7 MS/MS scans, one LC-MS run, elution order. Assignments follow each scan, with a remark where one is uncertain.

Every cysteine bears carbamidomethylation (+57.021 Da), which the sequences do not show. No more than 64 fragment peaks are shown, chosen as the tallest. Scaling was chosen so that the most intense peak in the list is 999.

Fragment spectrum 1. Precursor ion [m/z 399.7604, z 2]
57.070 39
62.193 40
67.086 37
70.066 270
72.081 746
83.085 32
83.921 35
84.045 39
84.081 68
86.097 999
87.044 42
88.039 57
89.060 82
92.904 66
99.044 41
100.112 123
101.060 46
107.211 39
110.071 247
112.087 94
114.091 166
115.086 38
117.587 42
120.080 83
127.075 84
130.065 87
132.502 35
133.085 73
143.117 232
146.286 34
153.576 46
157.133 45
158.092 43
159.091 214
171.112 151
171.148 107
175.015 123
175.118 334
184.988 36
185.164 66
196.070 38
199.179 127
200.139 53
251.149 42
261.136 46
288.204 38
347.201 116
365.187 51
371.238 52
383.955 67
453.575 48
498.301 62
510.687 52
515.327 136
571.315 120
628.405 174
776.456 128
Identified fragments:
- 175.12: y1
- 288.20: y2
- 515.33: y4
- 628.41: y5
- 171.11: b2
- 158.09: y1-NH3
- 498.30: y4-NH3
- 143.12: a2
- 72.08: imm V
- 86.10: imm L/I
- 112.09: imm R-NH3
Leading candidate: VALNLLR
Probability correct: 0.55

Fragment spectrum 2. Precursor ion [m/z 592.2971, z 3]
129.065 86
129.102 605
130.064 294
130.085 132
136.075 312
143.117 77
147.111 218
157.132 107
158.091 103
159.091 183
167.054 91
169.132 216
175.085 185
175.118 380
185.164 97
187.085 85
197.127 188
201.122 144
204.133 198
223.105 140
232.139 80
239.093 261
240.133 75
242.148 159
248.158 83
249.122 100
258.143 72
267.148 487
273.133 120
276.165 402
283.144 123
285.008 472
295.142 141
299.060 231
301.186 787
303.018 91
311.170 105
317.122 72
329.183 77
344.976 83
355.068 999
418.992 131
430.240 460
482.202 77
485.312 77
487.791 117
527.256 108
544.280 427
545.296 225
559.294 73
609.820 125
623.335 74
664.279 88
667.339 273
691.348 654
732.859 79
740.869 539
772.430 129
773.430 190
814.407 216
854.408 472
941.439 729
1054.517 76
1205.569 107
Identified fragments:
- 175.12: y1
- 276.17: y2
- 487.79: y8++
- 545.30: y9++
- 609.82: y10++
- 667.34: y11++
- 740.87: y12++
- 814.41: y13++
- 295.14: b2
- 158.09: y1-NH3
- 267.15: a2
- 301.19: int KTA
Leading candidate: FFFDEDRKTALETR
Probability correct: 0.95

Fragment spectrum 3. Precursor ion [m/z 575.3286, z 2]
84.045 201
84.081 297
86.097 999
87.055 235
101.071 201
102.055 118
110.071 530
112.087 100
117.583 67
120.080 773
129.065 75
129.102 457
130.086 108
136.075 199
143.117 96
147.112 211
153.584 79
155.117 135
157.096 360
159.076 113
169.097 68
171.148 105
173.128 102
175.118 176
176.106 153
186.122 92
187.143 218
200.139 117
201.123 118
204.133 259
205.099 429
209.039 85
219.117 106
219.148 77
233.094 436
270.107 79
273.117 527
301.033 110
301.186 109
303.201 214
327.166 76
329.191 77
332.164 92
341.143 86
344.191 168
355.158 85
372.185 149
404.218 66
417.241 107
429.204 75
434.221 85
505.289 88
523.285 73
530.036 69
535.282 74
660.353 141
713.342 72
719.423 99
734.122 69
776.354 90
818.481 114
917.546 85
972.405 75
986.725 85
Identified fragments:
- 147.11: y1
- 505.29: y5
- 719.42: y7
- 818.48: y8
- 917.55: y9
- 233.09: b2
- 332.16: b3
- 129.10: y1-H2O
- 130.09: y1-NH3
- 301.19: y6-NH3++
- 205.10: a2
- 84.08: imm K-NH3
- 86.10: imm L/I
Leading candidate: TMVVTLGTSLK
Probability correct: 0.75

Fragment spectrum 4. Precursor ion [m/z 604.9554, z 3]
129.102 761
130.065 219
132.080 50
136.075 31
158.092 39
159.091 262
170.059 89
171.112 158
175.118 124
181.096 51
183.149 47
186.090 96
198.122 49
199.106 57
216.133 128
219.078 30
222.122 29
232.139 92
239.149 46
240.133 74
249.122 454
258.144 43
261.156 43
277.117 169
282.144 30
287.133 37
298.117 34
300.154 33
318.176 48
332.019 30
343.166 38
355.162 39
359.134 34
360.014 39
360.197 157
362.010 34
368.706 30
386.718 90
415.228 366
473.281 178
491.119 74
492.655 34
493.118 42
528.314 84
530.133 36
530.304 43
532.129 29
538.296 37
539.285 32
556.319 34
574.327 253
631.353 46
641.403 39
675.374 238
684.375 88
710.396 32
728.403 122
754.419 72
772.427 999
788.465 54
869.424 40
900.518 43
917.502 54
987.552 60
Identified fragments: no assignments
Leading candidate: unidentified

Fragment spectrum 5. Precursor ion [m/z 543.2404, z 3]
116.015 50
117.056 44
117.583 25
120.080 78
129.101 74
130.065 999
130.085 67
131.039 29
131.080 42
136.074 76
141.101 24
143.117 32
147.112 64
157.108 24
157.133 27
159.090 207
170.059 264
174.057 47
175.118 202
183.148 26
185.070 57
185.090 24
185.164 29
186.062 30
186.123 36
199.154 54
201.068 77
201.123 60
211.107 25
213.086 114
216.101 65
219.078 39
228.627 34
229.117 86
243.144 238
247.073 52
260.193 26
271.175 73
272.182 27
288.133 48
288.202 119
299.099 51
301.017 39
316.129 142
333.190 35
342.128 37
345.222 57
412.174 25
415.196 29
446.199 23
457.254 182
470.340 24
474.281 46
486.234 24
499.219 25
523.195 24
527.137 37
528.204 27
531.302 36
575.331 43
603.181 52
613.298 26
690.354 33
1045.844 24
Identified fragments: no assignments
Leading candidate: unknown

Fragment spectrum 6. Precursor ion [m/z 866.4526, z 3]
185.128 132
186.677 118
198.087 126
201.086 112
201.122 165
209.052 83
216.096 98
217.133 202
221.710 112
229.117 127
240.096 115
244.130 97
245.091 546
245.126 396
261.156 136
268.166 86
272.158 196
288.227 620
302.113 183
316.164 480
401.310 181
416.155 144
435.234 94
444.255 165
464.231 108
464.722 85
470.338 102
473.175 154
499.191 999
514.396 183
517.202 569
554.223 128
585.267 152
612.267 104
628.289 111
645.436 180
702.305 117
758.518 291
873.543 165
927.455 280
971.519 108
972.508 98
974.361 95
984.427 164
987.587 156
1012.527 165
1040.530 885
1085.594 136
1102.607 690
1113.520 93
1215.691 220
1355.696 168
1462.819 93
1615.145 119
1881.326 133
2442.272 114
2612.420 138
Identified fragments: no assignments
Leading candidate: unassigned

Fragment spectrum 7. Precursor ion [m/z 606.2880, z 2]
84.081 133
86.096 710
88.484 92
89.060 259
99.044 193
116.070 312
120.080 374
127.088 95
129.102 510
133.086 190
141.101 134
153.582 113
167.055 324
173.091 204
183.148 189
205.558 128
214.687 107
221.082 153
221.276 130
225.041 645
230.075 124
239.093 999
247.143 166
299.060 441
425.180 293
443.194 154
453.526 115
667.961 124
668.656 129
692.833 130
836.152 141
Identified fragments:
- 84.08: imm K-NH3
Leading candidate: KYEEEVVCR
Probability correct: 0.60

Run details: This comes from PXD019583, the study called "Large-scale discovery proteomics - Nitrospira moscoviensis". Source species: Nitrospira moscoviensis. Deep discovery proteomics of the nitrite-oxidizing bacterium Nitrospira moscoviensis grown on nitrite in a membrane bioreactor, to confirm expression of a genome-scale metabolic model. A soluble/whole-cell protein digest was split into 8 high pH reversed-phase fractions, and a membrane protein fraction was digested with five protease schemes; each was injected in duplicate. Digestion was done with trypsin. Instrument | Q Exactive.